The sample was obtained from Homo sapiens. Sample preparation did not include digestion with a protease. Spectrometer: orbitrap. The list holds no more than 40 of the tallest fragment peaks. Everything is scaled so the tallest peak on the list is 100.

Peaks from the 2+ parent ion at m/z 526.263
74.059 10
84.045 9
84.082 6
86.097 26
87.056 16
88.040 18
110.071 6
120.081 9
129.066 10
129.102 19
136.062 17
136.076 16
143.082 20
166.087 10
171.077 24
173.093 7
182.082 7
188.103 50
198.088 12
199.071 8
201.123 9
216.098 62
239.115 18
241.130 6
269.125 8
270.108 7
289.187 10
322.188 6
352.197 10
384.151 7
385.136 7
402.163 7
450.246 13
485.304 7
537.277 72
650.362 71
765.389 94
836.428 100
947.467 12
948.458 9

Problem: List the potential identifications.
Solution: NTADISQRF
Confidence: secure, 99%

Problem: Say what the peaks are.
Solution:
ion	m/z
Imm-T	74.059
Imm-Q-NH3	84.045
Imm-L/I	86.097
a1	87.056
Imm-D	88.040
Imm-F	120.081
y1	166.087
int. TA	173.093
a2	188.103
b2-H2O	198.088
b2-NH3	199.071
int. IS	201.123
b2	216.098
b3-H2O	269.125
b3-NH3	270.108
y2	322.188
b4-H2O	384.151
b4-NH3	385.136
b4	402.163
y3	450.246
y4	537.277
y5	650.362
y6	765.389
y7	836.428

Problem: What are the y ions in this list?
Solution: y1, y2, y3, y4, y5, y6 and y7.

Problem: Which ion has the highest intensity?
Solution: The ion observed at m/z 836.428 is y7. It represents the last 7 residues (ADISQRF), charge 1+.